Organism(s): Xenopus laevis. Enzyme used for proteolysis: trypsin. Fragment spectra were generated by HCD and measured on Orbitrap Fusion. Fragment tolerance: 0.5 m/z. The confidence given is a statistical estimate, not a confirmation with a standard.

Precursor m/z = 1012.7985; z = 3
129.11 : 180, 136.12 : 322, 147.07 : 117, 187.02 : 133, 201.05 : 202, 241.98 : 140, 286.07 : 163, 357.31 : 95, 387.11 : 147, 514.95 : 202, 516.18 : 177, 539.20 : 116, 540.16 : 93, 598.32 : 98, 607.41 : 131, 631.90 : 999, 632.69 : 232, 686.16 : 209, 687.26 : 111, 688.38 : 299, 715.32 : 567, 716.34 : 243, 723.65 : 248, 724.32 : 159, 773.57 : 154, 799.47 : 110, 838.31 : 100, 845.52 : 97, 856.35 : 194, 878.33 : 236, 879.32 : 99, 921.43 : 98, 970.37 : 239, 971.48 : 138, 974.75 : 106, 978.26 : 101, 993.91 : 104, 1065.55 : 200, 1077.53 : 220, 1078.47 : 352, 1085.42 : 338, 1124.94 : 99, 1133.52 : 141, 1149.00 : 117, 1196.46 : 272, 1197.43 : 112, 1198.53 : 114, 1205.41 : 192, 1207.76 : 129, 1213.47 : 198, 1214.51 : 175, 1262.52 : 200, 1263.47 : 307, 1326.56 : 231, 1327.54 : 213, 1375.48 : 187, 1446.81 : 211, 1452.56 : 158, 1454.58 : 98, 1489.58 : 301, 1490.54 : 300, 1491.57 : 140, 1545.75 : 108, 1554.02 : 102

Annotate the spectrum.
129.11 (a1 or y1-H2O) | 136.12 (Imm-Y) | 147.07 (y1) | 286.07 (b2) | 387.11 (y3) | 539.20 (b9^2) | 631.90 (b11^2) | 688.38 (y6) | 715.32 (b6) | 716.34 (b6 M+1) | 724.32 (b13^2) | 773.57 (b14^2) | 878.33 (b7) | 879.32 (b7 M+1) | 1077.53 (b9) | 1198.53 (y11-NH3) | 1205.41 (b10) | 1262.52 (b11) | 1375.48 (b12) | 1446.81 (b13) | 1545.75 (b14)

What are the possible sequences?
RENDAEYQAQGLAVYLQDNGITCPHCK (99%)